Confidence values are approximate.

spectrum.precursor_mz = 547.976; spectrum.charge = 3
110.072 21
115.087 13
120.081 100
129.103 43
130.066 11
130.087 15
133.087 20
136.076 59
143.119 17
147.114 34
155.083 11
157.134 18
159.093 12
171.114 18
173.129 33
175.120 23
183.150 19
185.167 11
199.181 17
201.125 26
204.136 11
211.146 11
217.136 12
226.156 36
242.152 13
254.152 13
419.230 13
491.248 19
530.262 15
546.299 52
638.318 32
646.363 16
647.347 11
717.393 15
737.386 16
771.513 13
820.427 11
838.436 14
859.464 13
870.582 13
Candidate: SLLQELVAAAVQSGQK
Match probability: 0.90
Modifications: none
Calculated monoisotopic mass: 1640.9097 Da
Bond coverage: 6 of 15
Order not shown by the fragments: S1-L2, L3-V7, V11-Q12, S13-Q15
Matched peaks:
110.072 21 "n/a"
115.087 13 "n/a"
120.081 100 "n/a"
129.103 43 "y_1-H2O"
130.066 11 "n/a"
130.087 15 "y_1-NH3"
133.087 20 "n/a"
136.076 59 "n/a"
143.119 17 "n/a"
147.114 34 "y_1"
155.083 11 "n/a"
157.134 18 "n/a"
159.093 12 "n/a"
171.114 18 "n/a"
173.129 33 "a_2"
175.120 23 "n/a"
183.150 19 "n/a"
185.167 11 "n/a"
199.181 17 "n/a"
201.125 26 "b_2"
204.136 11 "n/a"
211.146 11 "n/a"
217.136 12 "n/a"
226.156 36 "n/a"
242.152 13 "internal VAA"
254.152 13 "n/a"
419.230 13 "y_4"
491.248 19 "n/a"
530.262 15 "y_5-NH3"
546.299 52 "n/a"
638.318 32 "n/a"
646.363 16 "y_6"
647.347 11 "n/a"
717.393 15 "y_7"
737.386 16 "n/a"
771.513 13 "n/a"
820.427 11 "n/a"
838.436 14 "n/a"
859.464 13 "y_9"
870.582 13 "n/a"

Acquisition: Proteolysis was carried out with trypsin. The experiment used HCD for fragmentation.